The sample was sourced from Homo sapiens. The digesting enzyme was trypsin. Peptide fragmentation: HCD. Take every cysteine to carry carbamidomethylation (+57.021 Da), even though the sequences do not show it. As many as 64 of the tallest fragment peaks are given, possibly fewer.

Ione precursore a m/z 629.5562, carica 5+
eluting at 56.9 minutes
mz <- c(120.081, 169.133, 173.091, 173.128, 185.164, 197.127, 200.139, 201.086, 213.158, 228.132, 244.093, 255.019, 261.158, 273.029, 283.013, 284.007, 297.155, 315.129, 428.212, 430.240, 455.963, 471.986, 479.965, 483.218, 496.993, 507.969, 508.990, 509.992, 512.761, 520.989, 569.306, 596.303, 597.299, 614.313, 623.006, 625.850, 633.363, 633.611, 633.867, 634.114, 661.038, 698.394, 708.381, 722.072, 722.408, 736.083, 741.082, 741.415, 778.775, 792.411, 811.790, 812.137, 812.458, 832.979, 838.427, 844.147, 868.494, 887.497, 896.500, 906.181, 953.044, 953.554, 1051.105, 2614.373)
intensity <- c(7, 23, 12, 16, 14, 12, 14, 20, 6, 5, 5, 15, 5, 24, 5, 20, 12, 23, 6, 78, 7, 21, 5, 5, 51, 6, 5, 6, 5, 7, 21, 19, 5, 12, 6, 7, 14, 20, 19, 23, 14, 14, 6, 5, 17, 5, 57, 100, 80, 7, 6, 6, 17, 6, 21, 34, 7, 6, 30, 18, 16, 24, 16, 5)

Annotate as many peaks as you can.
741.415 is y20+++ iso1 | 778.775 is y21+++ | 430.240 is y4+ | 741.082 is y20+++ | 844.147 is y23+++ | 315.129 is b3+ | 169.133 is internal VP-CO | 838.427 is y7+ | 569.306 is y10++ | 201.086 is b2+ | 596.303 is b6-H2O+ | 906.181 is y25+++ | 698.394 is y18+++ | 185.164 is internal VI-CO | 200.139 is internal NL-CO | 173.091 is a2+ | 197.127 is internal VP | 614.313 is b6+ | 120.081 is imm(F) | 625.850 is y11++ | 811.790 is y22+++ | 623.006 is y16+++ | 213.158 is internal VI | 428.212 is b4+ | 722.072 is y19+++ | 512.761 is y9++ | 244.093 is internal EN | 228.132 is internal NL

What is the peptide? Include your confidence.
AENLSVPVIGALLRFNQAILVSRHDPASR [0.99]

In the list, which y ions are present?
y4, y7, y9, y10, y11, y16, y18, y19, y20, y21, y22, y23 and y25.

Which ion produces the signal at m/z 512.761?
The signal at m/z 512.761 is annotated y9++: the last 9 residues (VSRHDPASR), charge 2+.

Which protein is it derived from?
Lysophospholipid acyltransferase LPCAT4 (LPCAT4, Q643R3), residues 150 to 178.